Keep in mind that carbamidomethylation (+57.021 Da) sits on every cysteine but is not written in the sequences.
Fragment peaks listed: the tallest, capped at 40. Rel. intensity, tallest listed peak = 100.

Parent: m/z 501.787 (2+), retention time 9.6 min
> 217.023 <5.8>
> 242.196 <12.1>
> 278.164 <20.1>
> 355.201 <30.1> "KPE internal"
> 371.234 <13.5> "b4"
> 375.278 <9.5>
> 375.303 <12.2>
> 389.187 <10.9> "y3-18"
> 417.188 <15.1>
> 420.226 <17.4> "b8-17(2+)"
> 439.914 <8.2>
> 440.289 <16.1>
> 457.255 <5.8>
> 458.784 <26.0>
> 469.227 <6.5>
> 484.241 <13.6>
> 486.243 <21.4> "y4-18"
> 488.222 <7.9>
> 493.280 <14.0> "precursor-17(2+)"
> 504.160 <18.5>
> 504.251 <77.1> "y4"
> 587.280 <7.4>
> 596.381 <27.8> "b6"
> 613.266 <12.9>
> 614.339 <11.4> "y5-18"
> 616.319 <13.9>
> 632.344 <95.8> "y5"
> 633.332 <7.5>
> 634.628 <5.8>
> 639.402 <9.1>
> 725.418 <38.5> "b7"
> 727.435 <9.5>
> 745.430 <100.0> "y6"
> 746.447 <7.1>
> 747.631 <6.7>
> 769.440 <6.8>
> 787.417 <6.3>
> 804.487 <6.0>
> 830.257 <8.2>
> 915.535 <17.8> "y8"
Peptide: SGLLKPEMK [99%]
PTMs: none
Calculated mass: 1001.5580 Da
Intensity explained: 63%
Cleavages seen: 6 of 8
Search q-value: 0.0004
Order not shown by the fragments: G2-L3, M8-K9

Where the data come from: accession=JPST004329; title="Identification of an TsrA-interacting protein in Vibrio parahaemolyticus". TsrA-His6 immobilised on Ni-NTA beads and incubated with V. parahaemolyticus lysate; bound proteins separated by SDS-PAGE, Coomassie stained, ~17 kDa band excised for LC-MS/MS protein identification. Experimental condition: organism: Vibrio parahaemolyticus; strain: RIMD2210633. Protein cleavage by trypsin.